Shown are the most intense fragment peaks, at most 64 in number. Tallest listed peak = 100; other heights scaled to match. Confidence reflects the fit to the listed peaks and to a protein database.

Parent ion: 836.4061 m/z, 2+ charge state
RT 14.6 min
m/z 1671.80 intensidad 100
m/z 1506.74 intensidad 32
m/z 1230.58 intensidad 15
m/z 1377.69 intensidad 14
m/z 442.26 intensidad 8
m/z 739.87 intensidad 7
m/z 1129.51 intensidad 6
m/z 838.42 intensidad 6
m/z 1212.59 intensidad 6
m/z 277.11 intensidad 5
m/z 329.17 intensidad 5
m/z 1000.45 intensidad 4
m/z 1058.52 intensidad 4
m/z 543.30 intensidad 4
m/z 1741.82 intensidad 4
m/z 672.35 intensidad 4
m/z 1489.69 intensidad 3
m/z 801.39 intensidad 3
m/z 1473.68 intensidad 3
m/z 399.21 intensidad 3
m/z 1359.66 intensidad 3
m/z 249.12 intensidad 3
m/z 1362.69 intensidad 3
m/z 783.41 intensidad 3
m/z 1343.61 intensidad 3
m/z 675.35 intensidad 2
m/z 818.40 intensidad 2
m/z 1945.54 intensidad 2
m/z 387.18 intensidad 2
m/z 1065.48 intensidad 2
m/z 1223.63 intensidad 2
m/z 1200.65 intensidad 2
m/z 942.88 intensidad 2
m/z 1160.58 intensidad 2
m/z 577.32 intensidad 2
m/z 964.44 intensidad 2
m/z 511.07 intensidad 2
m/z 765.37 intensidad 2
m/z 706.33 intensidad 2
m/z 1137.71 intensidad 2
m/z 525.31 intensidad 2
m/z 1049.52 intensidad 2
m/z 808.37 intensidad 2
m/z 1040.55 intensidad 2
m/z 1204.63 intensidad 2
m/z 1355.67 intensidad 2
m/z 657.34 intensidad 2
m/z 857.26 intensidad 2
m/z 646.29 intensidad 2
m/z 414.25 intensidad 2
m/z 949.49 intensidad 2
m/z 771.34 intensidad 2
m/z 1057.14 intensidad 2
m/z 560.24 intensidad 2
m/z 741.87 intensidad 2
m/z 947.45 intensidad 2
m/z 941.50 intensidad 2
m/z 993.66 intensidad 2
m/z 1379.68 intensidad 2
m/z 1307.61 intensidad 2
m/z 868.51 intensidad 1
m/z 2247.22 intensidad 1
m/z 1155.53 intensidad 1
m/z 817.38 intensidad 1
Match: AKELTEEKETAFEF (99%)
Mods: none | Molecular formula: C75H114N16O27 | Calculated mass: 1670.8039 Da | Explained intensity: 62% | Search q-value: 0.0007 | Organism: Mus musculus | Precursor neutral mass: 1670.798 Da | Residues the ladder does not order: A1-E3, K8-E9, T10-F12
Annotation: {"y8": 1000.45, "y9": 1129.51, "y11": 1343.61, "b4": 442.26, "b5": 543.30, "b6": 672.35, "b7": 801.39, "b9": 1058.52, "b12": 1377.69, "b13": 1506.74, "b9-H2O": 1040.55, "b11-H2O": 1212.59, "b12-H2O": 1359.66, "b13-NH3": 1489.69, "prec": 1671.80, "int(EEK)": 387.18}

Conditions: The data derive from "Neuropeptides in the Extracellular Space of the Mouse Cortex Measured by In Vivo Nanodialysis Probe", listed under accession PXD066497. The sample under study is from Mus musculus. A protease was not used on the sample before the peptides were measured. Run on timsTOF Pro.